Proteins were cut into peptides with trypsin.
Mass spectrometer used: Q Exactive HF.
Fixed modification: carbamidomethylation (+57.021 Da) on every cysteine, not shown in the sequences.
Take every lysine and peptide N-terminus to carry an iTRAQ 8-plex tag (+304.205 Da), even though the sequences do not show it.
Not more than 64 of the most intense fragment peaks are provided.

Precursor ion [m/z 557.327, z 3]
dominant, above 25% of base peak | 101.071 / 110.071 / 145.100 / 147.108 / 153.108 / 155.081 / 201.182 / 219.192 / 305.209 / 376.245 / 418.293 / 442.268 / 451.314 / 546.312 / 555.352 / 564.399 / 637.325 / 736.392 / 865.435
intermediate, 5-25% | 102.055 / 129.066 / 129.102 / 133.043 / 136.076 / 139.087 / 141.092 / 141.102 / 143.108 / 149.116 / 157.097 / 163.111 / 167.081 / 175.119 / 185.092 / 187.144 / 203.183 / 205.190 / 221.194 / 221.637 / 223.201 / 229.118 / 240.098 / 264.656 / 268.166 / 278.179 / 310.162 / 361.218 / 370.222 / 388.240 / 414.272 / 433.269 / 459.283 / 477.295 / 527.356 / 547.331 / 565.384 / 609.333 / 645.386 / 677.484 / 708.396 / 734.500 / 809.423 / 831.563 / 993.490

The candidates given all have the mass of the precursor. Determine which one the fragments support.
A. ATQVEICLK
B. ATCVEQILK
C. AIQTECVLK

Choice B, ATCVEQILK. How many b and y ions does each candidate match? 4 for A, 9 for B and 3 for C.

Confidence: 0.99
Identified fragments:
y1: 451.314
y2: 564.399
y3: 677.484
b1: 376.245
b2: 477.295
b3: 637.325
b4: 736.392
b5: 865.435
b6: 993.490
b2-H2O: 459.283
a3: 609.333
a4: 708.396
imm. Q: 101.071
imm. E: 102.055
imm. C(cam): 133.043
tag ion: 305.209